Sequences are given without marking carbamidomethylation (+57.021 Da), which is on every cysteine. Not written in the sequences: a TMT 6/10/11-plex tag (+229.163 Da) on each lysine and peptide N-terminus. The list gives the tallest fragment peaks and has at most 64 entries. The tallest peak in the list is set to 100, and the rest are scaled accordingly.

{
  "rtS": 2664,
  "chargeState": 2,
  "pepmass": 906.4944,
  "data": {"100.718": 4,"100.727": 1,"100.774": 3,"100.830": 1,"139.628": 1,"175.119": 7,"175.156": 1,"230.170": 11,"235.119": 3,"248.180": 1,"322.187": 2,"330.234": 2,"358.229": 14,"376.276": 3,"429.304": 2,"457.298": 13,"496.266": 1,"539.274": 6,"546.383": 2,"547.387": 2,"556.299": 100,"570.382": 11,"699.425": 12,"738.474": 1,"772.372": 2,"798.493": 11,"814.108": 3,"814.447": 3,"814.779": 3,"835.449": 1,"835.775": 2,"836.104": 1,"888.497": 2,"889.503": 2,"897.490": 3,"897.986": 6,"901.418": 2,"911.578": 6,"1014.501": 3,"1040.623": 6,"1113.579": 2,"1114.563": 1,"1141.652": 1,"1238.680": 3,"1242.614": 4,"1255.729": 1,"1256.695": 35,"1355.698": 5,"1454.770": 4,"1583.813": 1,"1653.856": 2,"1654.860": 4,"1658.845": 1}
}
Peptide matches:
#1 QVIEVLETDPHFR 99%
PTMs: only the fixed ones; Elemental formula: C79[13C]4H131N20[15N]O24; Matched intensity: 84%; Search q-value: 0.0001; Source protein: Nucleobindin-2 (Nucb2, Q9JI85); Location: 60-72; Observed mass: 1810.974 Da; Order taken from the database: T8-D9, P10-H11
Peaks accounted for:
175.12 → y1
230.17 → tag ion
235.12 → internal PH
322.19 → y2
330.23 → a1
358.23 → b1
429.30 → a2
457.30 → b2
539.27 → y4-17
556.30 → y4
570.38 → b3
699.43 → b4
772.37 → y6
798.49 → b5
897.49 → precursor-18^2
897.99 → precursor-17^2
901.42 → y7
911.58 → b6
1014.50 → y8
1040.62 → b7
1113.58 → y9
1238.68 → b9-18
1242.61 → y10
1256.70 → b9
1355.70 → y11
1454.77 → y12

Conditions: Source species: Rattus norvegicus. Experimental condition: material: adenohypophysis; multiplexed conditions: negative control and GnRH (gonadorelin) treated. Enzymatic digestion was performed using trypsin. Instrument used: Q Exactive HF. Fragmentation used: HCD.